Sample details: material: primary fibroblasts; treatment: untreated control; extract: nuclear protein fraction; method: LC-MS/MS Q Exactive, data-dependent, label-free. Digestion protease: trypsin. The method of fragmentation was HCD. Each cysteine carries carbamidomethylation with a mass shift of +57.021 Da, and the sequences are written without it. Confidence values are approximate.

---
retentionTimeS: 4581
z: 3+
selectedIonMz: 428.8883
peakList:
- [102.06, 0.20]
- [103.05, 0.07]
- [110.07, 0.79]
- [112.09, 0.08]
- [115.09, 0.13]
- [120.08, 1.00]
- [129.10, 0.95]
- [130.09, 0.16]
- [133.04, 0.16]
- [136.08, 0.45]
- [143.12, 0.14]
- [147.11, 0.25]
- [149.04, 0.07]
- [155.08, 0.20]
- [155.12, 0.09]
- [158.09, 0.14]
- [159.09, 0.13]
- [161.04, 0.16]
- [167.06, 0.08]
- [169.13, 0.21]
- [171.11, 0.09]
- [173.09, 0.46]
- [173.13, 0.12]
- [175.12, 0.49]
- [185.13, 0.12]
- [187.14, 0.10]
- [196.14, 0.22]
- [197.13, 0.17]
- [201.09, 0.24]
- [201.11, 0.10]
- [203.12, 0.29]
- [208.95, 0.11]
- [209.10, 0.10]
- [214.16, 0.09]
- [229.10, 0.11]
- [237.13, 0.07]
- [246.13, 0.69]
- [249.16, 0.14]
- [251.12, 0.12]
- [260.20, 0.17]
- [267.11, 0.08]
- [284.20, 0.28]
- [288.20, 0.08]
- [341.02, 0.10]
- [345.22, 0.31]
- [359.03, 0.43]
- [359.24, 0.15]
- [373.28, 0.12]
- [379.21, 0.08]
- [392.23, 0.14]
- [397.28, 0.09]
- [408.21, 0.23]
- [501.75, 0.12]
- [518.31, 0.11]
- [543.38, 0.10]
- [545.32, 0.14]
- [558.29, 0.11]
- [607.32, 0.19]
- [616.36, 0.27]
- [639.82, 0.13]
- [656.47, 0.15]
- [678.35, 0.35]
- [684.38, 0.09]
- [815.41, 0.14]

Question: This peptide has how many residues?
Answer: 11 amino acid residues.

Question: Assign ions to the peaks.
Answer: 175.12 = y1 +R, 288.20 = y2 +L, 345.22 = y3 +G, 607.32 = y5 +FN(deam), 678.35 = y6 +A, 815.41 = y7 +H, 408.21 = y7++, 158.09 = y1-NH3, 133.04 = a1, 246.13 = a2, 110.07 = Imm-H, 112.09 = Imm-R-NH3, 120.08 = Imm-F

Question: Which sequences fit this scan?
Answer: CIPVHAFN(deam)GLR
Probability: 0.99
Also possible: none found

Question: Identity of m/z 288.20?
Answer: That's y2 at m/z 288.20, in other words the last 2 residues (LR), charge 1+.

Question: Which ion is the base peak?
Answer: For m/z 120.08, the assignment is Imm-F: the immonium ion of phenylalanine.